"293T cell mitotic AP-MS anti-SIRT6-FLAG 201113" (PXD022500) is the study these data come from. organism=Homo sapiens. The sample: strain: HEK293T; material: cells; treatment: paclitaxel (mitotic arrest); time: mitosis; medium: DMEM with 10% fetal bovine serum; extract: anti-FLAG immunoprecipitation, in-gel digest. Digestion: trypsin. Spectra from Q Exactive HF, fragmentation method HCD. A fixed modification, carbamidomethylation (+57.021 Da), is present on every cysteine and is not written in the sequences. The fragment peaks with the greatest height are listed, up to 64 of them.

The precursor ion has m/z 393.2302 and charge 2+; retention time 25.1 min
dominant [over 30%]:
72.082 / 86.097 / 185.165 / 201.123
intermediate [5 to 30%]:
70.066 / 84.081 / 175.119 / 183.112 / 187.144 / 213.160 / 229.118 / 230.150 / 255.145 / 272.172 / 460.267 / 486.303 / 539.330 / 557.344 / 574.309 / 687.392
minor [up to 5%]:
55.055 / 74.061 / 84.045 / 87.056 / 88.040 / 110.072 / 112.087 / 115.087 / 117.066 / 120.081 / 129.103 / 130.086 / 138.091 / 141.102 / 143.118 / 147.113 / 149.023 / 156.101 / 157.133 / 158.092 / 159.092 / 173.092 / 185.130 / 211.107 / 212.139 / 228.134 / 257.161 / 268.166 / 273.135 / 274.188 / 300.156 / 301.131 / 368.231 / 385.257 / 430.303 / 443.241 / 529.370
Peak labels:
- y1 +R, 175.12
- y2 +P, 272.17
- y3 +L, 385.26
- y4 +T, 486.30
- y5 +A, 557.34
- b2 +DL, 229.12
- b3 +A, 300.16
- y1-NH3, 158.09
- y2-NH3, 255.15
- y3-NH3, 368.23
- y5-H2O, 539.33
- b2-H2O, 211.11
- a1, 88.04
- a2, 201.12
- internal-LA-CO, 157.13
- internal-AT, 173.09
- internal-LA, 185.13
- imm(P), 70.07
- imm(T), 74.06
- imm(L/I), 86.10
- imm(R-NH3), 112.09
Candidate peptides: {"DLATLPR": 0.98}
Calculated mass: 784.4443 Da
Explained intensity: 57%
Backbone bonds with an ion: 5 of 6
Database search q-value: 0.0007
Neutral mass: 784.446 Da
Order not shown by the fragments: D1-L2